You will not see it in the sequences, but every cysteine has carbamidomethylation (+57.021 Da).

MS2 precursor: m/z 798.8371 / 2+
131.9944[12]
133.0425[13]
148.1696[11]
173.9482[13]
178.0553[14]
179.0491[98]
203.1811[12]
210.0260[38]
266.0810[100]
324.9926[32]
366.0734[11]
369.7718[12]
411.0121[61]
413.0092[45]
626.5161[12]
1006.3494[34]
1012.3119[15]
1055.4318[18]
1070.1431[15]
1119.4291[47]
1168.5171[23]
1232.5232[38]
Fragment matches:
C(cam) immonium 133.0425
y_1 179.0491
y_2 266.0810
b_8 1006.3494
b_9 1119.4291
b_10-CH4SO 1168.5171
b_10 1232.5232
Interpretation: DM[+15.9949]TQFDHDIIVSC
Confidence: 0.90
Modified residues: oxidation on M2
Precursor error: +0.0 ppm
Intensity explained: 52%
Cleavages seen: 5 of 12
Neutral mass: 1595.660 Da
Specificity: one end was not made by the enzyme
Order not shown by the fragments: D1-D8

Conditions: enzyme=trypsin. The measurements used Q Exactive as the mass spectrometer and HCD for fragmentation.